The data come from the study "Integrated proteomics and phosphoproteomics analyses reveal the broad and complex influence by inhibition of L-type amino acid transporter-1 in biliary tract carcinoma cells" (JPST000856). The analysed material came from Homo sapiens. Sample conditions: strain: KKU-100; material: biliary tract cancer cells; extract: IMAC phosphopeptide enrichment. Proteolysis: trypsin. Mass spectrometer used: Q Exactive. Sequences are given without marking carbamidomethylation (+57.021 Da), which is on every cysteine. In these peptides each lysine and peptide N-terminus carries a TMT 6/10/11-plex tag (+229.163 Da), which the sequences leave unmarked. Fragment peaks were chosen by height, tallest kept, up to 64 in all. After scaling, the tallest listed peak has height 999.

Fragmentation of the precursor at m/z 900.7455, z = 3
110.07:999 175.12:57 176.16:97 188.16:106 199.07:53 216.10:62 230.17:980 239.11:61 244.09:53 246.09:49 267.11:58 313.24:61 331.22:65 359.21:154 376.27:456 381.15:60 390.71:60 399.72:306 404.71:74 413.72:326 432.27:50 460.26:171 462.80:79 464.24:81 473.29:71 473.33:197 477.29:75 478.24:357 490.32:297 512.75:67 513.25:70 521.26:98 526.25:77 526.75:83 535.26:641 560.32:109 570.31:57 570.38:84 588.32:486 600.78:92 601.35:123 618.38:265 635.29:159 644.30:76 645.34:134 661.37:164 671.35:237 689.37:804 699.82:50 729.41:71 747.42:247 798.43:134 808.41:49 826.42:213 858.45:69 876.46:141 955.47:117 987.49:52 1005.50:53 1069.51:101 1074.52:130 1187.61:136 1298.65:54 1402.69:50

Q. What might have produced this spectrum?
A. ETQTHENMSQLS(+79.97)EEEQNK (98%)

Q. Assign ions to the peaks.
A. H immonium (110.07); intact tag (230.17); b4 (689.37); b7++ (535.26); b3 (588.32); y1 (376.27); b6++ (478.24); b5++ (413.72); y2 (490.32); y3 (618.38); y4 (747.42); b4-H2O (671.35); b5 (826.42); b2 (460.26); a4 (661.37); b9-H2O++ (635.29); b1 (359.21); y5 (876.46); y8-H3PO4 (1187.61); a5 (798.43); y7-H3PO4 (1074.52); y3-NH3 (601.35); b6 (955.47); a3 (560.32); b7 (1069.51); b8++ (600.78); b7-H2O++ iso1 (526.75); b7-H2O++ (526.25); b9++ (644.30); b5-H2O++ (404.71); y4-H2O (729.41); y2-NH3 (473.29); y5-H2O (858.45); a1 (331.22); SQ internal (216.10); TH internal (239.11); HEN internal (381.15); HE internal (267.11); b3-H2O (570.31); EN internal (244.09); y6 (1005.50); y6-H2O (987.49); y10-H3PO4 (1402.69); a2 (432.27); b5-H2O (808.41); NM internal (246.09)

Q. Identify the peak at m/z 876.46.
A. The ion y5 accounts for m/z 876.46: the last 5 residues (EEQNK), charge 1+.

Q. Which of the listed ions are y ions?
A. y1, y2, y3, y4, y5 and y6.